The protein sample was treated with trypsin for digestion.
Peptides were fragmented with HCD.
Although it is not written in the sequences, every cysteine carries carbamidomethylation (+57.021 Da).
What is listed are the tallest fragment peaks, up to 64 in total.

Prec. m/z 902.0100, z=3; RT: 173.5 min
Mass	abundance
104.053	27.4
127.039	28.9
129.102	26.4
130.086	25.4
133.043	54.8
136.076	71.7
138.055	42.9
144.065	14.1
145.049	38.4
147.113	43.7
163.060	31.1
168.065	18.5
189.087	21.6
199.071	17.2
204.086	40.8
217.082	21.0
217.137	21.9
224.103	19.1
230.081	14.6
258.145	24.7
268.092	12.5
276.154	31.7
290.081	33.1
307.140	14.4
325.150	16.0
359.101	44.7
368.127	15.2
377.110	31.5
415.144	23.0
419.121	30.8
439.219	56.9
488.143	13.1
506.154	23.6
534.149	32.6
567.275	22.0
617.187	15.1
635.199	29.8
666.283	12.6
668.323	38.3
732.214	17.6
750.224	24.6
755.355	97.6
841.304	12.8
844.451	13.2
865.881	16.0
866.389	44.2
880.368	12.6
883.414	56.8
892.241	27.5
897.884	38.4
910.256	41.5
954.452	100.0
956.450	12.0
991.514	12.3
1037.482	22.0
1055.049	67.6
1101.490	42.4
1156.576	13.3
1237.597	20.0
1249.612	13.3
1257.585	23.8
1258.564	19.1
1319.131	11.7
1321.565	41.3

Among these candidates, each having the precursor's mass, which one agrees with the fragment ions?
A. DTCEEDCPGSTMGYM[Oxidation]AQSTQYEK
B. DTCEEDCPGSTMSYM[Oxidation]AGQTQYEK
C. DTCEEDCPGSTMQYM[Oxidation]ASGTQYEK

Candidate A: DTCEEDCPGSTMGYM[Oxidation]AQSTQYEK. Count the b and y ions that match: 17 for A, 13 for B and 14 for C.

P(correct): 99%
Annotated peaks: 104.05 imm. M; 129.10 y(1)-H2O; 130.09 y(1)-NH3; 133.04 imm. C(cam); 136.08 imm. Y; 147.11 y(1); 189.09 a(2); 199.07 b(2)-H2O; 217.08 b(2); 258.15 y(2)-H2O; 276.15 y(2); 290.08 int. CE; 359.10 b(3)-H2O; 368.13 int. GYM[Oxidation]; 377.11 b(3); 419.12 int. CEE; 439.22 y(3); 488.14 b(4)-H2O; 506.15 b(4); 534.15 int. CEED; 567.28 y(4); 617.19 b(5)-H2O; 635.20 b(5); 668.32 y(5); 732.21 b(6)-H2O; 750.22 b(6); 755.36 y(6); 865.88 y(16)-CH4SO++; 866.39 y(7)-NH3; 883.41 y(7); 892.24 b(7)-H2O; 897.88 y(16)++; 910.26 b(7); 954.45 y(8); 1037.48 y(9)-CH4SO; 1101.49 y(9); 1321.57 y(11)